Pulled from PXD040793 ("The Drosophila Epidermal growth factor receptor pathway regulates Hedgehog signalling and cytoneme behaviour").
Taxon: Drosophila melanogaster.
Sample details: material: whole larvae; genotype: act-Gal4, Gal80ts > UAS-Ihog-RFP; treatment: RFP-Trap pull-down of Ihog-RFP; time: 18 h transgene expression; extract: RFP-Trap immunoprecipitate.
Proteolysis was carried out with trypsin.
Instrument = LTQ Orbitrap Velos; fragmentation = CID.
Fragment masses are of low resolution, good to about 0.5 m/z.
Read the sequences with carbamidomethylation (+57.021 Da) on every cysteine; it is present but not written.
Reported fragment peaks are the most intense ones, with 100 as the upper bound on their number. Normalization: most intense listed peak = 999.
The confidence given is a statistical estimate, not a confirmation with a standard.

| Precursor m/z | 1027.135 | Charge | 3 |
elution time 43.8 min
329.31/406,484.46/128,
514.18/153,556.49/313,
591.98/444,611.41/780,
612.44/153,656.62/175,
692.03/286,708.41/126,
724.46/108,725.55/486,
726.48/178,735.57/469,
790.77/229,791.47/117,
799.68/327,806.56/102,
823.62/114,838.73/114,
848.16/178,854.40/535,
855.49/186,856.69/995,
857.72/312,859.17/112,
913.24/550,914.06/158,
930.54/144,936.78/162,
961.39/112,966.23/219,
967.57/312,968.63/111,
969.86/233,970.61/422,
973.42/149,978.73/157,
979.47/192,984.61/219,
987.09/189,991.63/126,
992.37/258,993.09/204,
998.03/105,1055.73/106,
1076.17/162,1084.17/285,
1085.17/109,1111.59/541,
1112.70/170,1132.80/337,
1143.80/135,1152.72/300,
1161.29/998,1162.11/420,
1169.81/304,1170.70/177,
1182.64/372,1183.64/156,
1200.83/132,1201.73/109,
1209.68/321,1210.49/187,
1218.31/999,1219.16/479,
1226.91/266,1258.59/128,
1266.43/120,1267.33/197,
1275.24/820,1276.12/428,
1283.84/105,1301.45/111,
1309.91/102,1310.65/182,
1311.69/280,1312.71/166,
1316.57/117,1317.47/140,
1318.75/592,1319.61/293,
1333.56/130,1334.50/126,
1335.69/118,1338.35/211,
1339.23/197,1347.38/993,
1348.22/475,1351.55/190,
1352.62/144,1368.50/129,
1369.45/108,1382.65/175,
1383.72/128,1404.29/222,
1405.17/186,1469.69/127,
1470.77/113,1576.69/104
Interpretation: unidentified
Neutral mass: 3078.383 Da